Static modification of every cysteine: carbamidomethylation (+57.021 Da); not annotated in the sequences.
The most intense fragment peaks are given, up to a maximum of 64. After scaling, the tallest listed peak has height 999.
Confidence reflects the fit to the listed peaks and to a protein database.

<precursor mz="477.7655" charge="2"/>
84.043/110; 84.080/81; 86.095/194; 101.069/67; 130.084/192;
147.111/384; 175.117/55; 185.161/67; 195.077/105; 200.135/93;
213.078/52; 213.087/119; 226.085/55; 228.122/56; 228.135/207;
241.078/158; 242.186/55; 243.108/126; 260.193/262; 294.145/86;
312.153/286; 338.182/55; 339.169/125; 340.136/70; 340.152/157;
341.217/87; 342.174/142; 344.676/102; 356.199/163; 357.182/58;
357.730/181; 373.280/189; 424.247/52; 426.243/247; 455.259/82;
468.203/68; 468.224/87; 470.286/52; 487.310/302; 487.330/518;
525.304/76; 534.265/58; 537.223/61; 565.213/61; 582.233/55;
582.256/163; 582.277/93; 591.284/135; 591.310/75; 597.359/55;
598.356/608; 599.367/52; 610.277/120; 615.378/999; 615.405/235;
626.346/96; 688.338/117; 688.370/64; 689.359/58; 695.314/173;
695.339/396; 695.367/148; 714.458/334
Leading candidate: (-17.03)-QEVQNLIK (prob. 0.99)
Chemical formula: C42H71N11O14 | Calculated mass: 953.5182 Da | Precursor mass error: -1.8 ppm | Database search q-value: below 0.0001 | Protein's organism: Homo sapiens | Measured neutral mass: 953.516 Da | Residues whose order the peaks leave open: Q1-E2
Marked peaks: 615.378 [y5], 598.356 [y5-NH3], 487.330 [y4], 695.339 [b6], 147.111 [y1], 714.458 [y6], 312.153 [a3], 260.193 [y2], 228.135 [internal VQ], 86.095 [immonium L/I], 130.084 [y1-NH3], 373.280 [y3], 357.730 [y6 2+], 582.256 [b5], 241.078 [b2], 340.152 [b3], 243.108 [internal QN], 213.087 [a2], 84.043 [a1], 341.217 [internal NLI], 455.259 [internal VQNL], 84.080 [immonium K-NH3], 468.203 [b4], 242.186 [y2-H2O]

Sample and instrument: Sample: Homo sapiens. Conditions of this sample: material: induced pluripotent stem cells; strain: 32R1-P32. Protease used: trypsin. Tandem mass spectra were obtained on TripleTOF 5600.